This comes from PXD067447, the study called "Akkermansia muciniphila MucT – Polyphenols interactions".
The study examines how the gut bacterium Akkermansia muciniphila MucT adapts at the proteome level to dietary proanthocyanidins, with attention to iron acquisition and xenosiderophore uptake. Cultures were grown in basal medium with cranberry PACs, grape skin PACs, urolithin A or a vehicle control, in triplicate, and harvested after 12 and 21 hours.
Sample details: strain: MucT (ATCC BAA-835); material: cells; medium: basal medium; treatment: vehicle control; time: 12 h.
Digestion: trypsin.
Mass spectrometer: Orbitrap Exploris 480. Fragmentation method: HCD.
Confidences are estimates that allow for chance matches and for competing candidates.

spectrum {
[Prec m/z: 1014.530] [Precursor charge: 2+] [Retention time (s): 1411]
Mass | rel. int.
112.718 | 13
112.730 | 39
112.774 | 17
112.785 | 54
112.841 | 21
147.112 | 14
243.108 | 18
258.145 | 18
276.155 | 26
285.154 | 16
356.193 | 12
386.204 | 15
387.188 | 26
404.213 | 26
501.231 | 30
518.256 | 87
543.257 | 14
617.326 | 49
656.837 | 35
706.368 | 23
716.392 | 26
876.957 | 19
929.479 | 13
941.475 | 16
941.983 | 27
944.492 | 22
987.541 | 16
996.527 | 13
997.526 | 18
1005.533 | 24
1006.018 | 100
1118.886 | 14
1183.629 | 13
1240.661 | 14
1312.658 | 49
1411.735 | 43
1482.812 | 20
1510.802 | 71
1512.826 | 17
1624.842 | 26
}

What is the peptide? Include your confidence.
LGNAGFVERAPAEVVNQEK [0.99]

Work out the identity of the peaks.
y1+ = 147.112, y2+ = 276.155, y3+ = 404.213, y4+ = 518.256, y5+ = 617.326, y6+ = 716.392, y11+ = 1240.661, y17++ = 929.479, b3+ = 285.154, b4+ = 356.193, b9+ = 944.492, b12+ = 1183.629, b13+ = 1312.658, b13++ = 656.837, b14+ = 1411.735, b14++ = 706.368, b15+ = 1510.802, b16+ = 1624.842, b17++ = 876.957, b18++ = 941.475, y2-H2O+ = 258.145, y3-H2O+ = 386.204, y3-NH3+ = 387.188, y4-NH3+ = 501.231, b6-NH3+ = 543.257, b10-H2O+ = 997.526, a15+ = 1482.812, p-H2O++ = 1005.533, p-NH3++ = 1006.018, NQ internal = 243.108, b18++ isotope = 941.983

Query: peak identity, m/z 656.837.
The ion b13++ gives the peak at m/z 656.837; it corresponds to the first 13 residues (LGNAGFVERAPAE), charge 2+.

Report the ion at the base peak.
m/z 1006.018 represents p-NH3++, namely the whole peptide after loss of ammonia.